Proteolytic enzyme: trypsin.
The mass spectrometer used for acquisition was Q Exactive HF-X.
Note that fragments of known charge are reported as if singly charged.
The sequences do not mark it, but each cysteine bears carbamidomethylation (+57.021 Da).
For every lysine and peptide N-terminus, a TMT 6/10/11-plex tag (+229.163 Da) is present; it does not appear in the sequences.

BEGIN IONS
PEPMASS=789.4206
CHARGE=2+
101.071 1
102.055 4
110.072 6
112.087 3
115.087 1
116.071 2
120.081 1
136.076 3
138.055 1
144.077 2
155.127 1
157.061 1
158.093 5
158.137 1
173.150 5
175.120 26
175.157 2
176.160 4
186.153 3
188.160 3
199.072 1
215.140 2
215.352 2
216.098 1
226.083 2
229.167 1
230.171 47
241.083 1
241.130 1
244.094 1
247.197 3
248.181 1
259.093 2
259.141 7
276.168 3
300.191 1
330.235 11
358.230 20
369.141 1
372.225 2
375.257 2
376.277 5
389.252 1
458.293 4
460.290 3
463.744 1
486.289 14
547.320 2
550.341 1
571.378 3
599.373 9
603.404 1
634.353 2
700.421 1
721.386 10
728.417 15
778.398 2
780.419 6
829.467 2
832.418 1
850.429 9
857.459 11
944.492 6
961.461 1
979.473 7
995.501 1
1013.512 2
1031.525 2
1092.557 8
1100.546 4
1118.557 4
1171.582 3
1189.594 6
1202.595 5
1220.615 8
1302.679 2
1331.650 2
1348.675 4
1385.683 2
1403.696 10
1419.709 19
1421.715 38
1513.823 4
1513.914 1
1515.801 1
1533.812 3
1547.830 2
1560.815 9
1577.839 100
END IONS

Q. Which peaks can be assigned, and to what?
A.
y1 +R	175.120
y2 +T	276.168
y3 +L	389.252
y4 +A	460.290
y5 +S	547.320
y6 +S	634.353
y7 +S	721.386
y8 +E	850.429
y9 +E	979.473
y10 +L	1092.557
y11 +Q	1220.615
b1 +Q	358.230
b2 +Q	486.289
b3 +L	599.373
b4 +E	728.417
b5 +E	857.459
b6 +S	944.492
b7 +S	1031.525
b8 +S	1118.557
b9 +A	1189.594
b10 +L	1302.679
y1-NH3	158.093
y2-NH3	259.141
y3-NH3	372.225
y8-H2O	832.418
y9-H2O	961.461
y11-H2O	1202.595
b7-H2O	1013.512
b8-H2O	1100.546
b9-H2O	1171.582
a1	330.235
a2	458.293
a3	571.378
a4	700.421
a5	829.467
precursor-H2O²⁺	780.419
precursor	1577.839
int. LT	215.140
int. EE-H2O	241.083
int. EE	259.093
Imm-Q	101.071
Imm-E	102.055
Imm-R-NH3	112.087
intact tag	230.171

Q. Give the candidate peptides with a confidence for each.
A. QQLEESSSALTR
Confidence: almost certain, 99%

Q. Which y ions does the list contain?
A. y1, y2, y3, y4, y5, y6, y7, y8, y9, y10 and y11.

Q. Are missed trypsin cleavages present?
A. No site was missed.

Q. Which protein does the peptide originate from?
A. Centrosomal protein of 131 kDa (CEP131, Q9UPN4), residues 823 to 834.